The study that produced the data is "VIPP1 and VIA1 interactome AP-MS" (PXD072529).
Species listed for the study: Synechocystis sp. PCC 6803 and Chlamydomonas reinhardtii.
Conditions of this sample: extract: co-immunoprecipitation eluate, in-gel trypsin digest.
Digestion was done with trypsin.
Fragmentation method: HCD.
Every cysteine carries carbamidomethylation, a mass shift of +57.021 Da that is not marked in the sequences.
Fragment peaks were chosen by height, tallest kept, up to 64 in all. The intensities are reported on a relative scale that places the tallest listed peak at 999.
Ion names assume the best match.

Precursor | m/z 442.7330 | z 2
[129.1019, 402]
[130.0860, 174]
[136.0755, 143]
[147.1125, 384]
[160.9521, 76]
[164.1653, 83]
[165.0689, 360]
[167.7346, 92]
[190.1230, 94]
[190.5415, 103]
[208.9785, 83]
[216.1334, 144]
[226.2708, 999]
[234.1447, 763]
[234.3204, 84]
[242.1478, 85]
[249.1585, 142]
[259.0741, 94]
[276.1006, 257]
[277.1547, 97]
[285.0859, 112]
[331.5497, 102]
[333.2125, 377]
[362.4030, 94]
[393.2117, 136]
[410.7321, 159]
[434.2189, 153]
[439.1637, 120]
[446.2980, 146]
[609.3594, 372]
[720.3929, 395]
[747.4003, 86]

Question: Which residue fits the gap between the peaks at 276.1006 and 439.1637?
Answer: Here the gap is 163.0631, a match for tyrosine (Y) with its residue mass of 163.0633.

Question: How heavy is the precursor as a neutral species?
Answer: It is 883.451 Da, since (m/z − 1.00728) × 2 gives that value.

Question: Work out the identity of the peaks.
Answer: y1 (147.1125), y2 (234.1447), y3 (333.2125), y4 (446.2980), y5 (609.3594), b2 (276.1006), b3 (439.1637), y1-H2O (129.1019), y1-NH3 (130.0860), y2-H2O (216.1334), y6-NH3 (720.3929), b2-NH3 (259.0741), p-CH4SO++ (410.7321), p-NH3++ (434.2189), internal YI-CO (249.1585), internal YI (277.1547), imm Y (136.0755)

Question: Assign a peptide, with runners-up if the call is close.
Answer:
1. M(+15.99)QYIVSK | 99%

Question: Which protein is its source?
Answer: DNA-directed RNA polymerase subunit beta' N-terminal section (rpoC1A, Q8HUG9, Chlamydomonas reinhardtii), residues 559 to 565 (not unique: other genes encoding it, 1).

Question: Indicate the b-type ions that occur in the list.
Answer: b2 and b3.

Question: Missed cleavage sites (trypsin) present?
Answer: No site was missed.